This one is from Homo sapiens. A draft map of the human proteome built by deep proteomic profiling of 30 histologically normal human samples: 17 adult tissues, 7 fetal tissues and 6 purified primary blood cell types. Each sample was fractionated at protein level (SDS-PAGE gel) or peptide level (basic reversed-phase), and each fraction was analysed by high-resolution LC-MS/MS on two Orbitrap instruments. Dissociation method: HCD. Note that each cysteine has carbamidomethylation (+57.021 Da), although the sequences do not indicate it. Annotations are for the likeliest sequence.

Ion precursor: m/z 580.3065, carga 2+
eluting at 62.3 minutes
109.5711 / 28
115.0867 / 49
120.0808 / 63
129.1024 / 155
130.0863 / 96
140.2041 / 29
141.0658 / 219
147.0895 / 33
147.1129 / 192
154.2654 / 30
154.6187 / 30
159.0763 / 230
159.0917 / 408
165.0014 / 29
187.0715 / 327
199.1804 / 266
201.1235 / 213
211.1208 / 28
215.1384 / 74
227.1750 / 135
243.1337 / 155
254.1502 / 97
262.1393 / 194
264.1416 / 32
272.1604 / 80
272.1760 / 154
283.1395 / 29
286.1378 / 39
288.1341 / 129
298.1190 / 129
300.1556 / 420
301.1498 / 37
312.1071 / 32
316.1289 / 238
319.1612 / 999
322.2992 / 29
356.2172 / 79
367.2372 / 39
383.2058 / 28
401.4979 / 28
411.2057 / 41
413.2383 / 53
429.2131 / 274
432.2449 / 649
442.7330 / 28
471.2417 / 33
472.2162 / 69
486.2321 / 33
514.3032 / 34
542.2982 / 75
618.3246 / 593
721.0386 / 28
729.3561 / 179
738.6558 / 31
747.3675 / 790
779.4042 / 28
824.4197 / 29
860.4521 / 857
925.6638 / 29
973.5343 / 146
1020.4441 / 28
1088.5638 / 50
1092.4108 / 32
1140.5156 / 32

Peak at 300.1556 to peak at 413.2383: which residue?
The observed gap, 113.0827, agrees with the residue mass of leucine or isoleucine (L/I), 113.0841.

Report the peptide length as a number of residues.
The peptide is 10 residues long.

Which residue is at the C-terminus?
K, that is, lysine.

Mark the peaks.
m/z 147.11: y1 +K
m/z 262.14: y2 +D
m/z 319.16: y3 +G
m/z 432.24: y4 +I
m/z 618.32: y5 +W
m/z 747.37: y6 +E
m/z 860.45: y7 +L
m/z 973.53: y8 +I
m/z 1088.56: y9 +D
m/z 187.07: b2 +AD
m/z 300.16: b3 +I
m/z 413.24: b4 +L
m/z 129.10: y1-H2O
m/z 130.09: y1-NH3
m/z 301.15: y3-H2O
m/z 729.36: y6-H2O
m/z 159.08: a2
m/z 272.16: a3
m/z 199.18: int(IL-CO)
m/z 215.14: int(LE-CO)
m/z 227.18: int(IL)
m/z 243.13: int(LE)
m/z 286.14: int(IGD)
m/z 288.13: int(EW-CO)
m/z 298.12: int(EW-H2O)
m/z 316.13: int(EW)
m/z 356.22: int(ILE)
m/z 411.21: int(LEW-H2O)
m/z 429.21: int(LEW)
m/z 471.24: int(DILE)
m/z 472.22: int(WIGD)
m/z 486.23: int(EWIG)
m/z 542.30: int(ILEW)
m/z 159.09: imm. W

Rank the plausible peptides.
ADILEWIGDK
Confidence: confident

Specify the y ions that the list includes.
y1, y2, y3, y4, y5, y6, y7, y8 and y9.

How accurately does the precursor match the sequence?
A theoretical m/z of 580.3033 puts the error at +5.5 ppm.

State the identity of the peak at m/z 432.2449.
The signal at m/z 432.2449 corresponds to y4, namely the last 4 residues (IGDK), charge 1+.